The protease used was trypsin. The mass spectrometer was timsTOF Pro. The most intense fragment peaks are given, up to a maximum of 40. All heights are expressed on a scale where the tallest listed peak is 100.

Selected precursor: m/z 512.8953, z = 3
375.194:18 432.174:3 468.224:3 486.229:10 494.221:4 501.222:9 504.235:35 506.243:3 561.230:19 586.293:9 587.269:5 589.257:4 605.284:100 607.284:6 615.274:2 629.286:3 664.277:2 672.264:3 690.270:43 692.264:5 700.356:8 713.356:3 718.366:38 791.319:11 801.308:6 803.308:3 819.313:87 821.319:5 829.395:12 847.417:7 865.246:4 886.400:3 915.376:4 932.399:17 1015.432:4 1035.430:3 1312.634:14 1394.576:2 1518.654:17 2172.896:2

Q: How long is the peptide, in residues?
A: 13 residues.

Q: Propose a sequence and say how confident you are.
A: KDGMEEELTEEAR
Confidence: 0.99

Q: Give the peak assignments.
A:
375.194 y3
486.229 y4-H2O
504.235 y4
561.230 b5
587.269 y5-H2O
605.284 y5
672.264 b6-H2O
690.270 b6
700.356 y6-H2O
718.366 y6
791.319 a7
801.308 b7-H2O
819.313 b7
829.395 y7-H2O
847.417 y7
915.376 b8-NH3
932.399 b8
1015.432 b9-H2O

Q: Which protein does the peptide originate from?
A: BAR domain-containing protein (PDIGIT_LOCUS10668, A0A9W4UKB9), residues 272 to 284.